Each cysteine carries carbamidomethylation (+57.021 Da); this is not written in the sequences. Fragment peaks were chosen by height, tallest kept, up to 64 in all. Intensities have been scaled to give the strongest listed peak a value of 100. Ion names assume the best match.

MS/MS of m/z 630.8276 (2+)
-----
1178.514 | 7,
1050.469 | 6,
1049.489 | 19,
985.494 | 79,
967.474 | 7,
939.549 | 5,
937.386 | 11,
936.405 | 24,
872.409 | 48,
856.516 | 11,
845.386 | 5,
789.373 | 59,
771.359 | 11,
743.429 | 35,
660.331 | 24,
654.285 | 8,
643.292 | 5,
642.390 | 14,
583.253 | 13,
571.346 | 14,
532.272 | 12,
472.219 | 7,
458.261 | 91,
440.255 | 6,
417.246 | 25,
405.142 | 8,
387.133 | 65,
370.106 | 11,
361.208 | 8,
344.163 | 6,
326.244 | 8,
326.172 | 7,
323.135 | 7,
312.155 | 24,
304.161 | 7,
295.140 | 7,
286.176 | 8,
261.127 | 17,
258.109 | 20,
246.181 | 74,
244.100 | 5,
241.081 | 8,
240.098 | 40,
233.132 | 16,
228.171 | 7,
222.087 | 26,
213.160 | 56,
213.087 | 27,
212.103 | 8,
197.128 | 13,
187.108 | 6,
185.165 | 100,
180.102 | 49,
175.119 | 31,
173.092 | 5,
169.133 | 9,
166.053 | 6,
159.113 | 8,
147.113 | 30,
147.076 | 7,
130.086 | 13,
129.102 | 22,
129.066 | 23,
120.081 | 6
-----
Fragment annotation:
147.113 y1 +K
246.181 y2 +V
361.208 y3 +D
458.261 y4 +P
571.346 y5 +L
286.176 y5 2+
743.429 y7 +TA
856.516 y8 +I
258.109 b2 +EQ
405.142 b3 +M[Oxidation]
129.102 y1-H2O
130.086 y1-NH3
228.171 y2-H2O
440.255 y4-H2O
939.549 y9-CH4SO
240.098 b2-H2O
241.081 b2-NH3
387.133 b3-H2O
312.155 internal PDV
326.172 internal LPD
Peptide call: EQM[Oxidation]ITALPDVK - very high
Molecular formula: C54H93N13O19S | Theoretical neutral mass: 1259.6431 Da | Intensity explained: 37% | Bond coverage: 8 of 10 | Measured neutral mass: 1259.641 Da

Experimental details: Species in the dataset: Spodoptera frugiperda and Trichoplusia ni. Recorded for this sample: strain: Sf21; material: cells; extract: tryptic peptides, high pH reversed-phase prefractionated; method: MaxQuant Andromeda peak list, HCD FTMS. The protease here was trypsin. The peak lists were processed by MaxQuant, which moves fragments of known charge to their 1+ m/z.